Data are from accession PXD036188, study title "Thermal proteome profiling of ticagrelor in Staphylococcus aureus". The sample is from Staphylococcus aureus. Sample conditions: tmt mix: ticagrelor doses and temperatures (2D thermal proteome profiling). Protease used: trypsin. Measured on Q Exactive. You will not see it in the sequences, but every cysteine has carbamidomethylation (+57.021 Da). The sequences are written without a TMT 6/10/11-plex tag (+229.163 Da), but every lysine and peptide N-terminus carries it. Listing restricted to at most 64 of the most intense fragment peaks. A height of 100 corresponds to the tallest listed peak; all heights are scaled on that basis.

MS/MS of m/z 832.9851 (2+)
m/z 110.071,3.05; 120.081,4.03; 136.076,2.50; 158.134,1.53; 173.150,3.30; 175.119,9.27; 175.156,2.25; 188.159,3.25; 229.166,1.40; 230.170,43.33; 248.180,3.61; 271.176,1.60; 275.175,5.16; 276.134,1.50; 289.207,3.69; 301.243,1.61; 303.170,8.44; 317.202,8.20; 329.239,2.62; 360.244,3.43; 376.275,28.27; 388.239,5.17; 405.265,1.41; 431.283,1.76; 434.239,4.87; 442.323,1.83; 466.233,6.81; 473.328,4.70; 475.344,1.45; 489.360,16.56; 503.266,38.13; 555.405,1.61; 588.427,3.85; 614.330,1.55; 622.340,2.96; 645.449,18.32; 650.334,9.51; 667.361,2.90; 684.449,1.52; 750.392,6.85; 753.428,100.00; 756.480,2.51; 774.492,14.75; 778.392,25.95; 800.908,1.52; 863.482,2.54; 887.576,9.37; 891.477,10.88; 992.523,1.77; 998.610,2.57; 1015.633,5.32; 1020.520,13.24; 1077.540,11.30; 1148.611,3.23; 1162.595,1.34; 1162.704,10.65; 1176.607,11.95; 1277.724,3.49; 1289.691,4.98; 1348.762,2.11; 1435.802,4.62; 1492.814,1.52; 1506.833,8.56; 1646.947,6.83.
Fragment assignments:
y1 +K: 376.275
y2 +L: 489.360
y3 +V: 588.427
y4 +G: 645.449
y5 +E: 774.492
y6 +I: 887.576
y7 +Q: 1015.633
y8 +F: 1162.704
y9 +D: 1277.724
y10 +A: 1348.762
b1 +S: 317.202
b2 +A: 388.239
b3 +D: 503.266
b4 +F: 650.334
b5 +Q: 778.392
b6 +I: 891.477
b7 +E: 1020.520
b8 +G: 1077.540
b9 +V: 1176.607
b10 +L: 1289.691
y5-H2O: 756.480
y7-NH3: 998.610
a1: 289.207
a2: 360.244
a4: 622.340
a5: 750.392
a6: 863.482
a7: 992.523
a9: 1148.611
int(FQ): 276.134
imm F: 120.081
tag ion: 230.170
Possible identities:
1) SADFQIEGVLK (prob. 99%)
PTMs: only the fixed ones
Monoisotopic mass: 1663.9551 Da
Precursor mass error: +0.3 ppm
Explained intensity: 62%
Measured neutral mass: 1663.956 Da
Order not shown by the fragments: none